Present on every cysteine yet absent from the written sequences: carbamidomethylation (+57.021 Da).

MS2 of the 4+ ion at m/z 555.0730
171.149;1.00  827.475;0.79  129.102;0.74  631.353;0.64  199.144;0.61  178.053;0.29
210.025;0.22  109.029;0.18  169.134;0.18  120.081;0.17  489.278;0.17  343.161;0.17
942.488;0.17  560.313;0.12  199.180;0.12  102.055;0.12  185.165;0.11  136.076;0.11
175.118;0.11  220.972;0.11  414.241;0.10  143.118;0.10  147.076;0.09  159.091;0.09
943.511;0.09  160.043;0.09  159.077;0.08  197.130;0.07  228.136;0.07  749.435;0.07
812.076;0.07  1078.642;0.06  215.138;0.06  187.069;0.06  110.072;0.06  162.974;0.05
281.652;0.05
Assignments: 102.055: immonium E, 159.077: int AS, 169.134: int PV-CO, 171.149: a2+, 175.118: y1+, 197.130: int PV, 199.144: b2+, 228.136: int VQ, 414.241: y8++, 489.278: y4+, 560.313: y5+, 631.353: y6+, 827.475: y8+, 942.488: y9+
Assignment: VVVLGRPPESLKDPVAASVQR, 90%
Mods: none | Chemical formula: C98H169N29O29 | Monoisotopic mass: 2216.2641 Da | Mass error: -0.5 ppm | Bonds covered: 7 of 20 | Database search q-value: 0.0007 | Observed mass: 2216.263 Da

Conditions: The peptides come from proteins digested with trypsin. Analysis was carried out on Orbitrap Fusion. Where isotope peaks gave a fragment's charge, it was converted to its singly charged m/z.